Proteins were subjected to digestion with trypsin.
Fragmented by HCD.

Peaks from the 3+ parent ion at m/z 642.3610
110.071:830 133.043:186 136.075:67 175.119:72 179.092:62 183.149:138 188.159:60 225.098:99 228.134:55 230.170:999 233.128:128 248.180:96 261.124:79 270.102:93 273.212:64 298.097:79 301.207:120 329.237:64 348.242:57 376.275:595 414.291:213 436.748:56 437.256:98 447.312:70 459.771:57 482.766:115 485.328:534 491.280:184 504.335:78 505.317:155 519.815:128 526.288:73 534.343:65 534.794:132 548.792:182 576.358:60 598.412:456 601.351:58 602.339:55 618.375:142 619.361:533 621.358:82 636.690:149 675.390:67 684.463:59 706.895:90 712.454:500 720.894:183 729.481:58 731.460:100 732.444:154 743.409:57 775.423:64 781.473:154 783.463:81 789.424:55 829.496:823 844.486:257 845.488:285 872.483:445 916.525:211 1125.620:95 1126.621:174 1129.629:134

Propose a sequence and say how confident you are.
(tmt)-ALALNC(cam)HSPINEK(tmt)
Confidence: 0.99
Other contenders: none in contention

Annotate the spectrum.
whole tag = 230.170; Imm-H = 110.071; y5 = 829.496; y1 = 376.275; b3 = 485.328; y3 = 619.361; b5 = 712.454; b4 = 598.412; b6 = 872.483; a6 = 844.486; b2 = 414.291; y6 = 916.525; Imm-C(cam) = 133.043; b8++ = 548.792; y2 = 505.317; y4 = 732.444; parent-NH3+++ = 636.690; b1 = 301.207; internal-HS = 225.098; internal-C(cam)H-CO = 270.102; internal-C(cam)H = 298.097; a1 = 273.212; a5 = 684.463; y3-H2O = 601.351; y3-NH3 = 602.339; internal-LN = 228.134

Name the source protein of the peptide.
E3 ubiquitin-protein ligase UHRF1 (Uhrf1, Q8VDF2, Mus musculus), residues 512 to 524.

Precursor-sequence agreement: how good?
That is an error of +0.3 ppm, since the calculated m/z is 642.3608.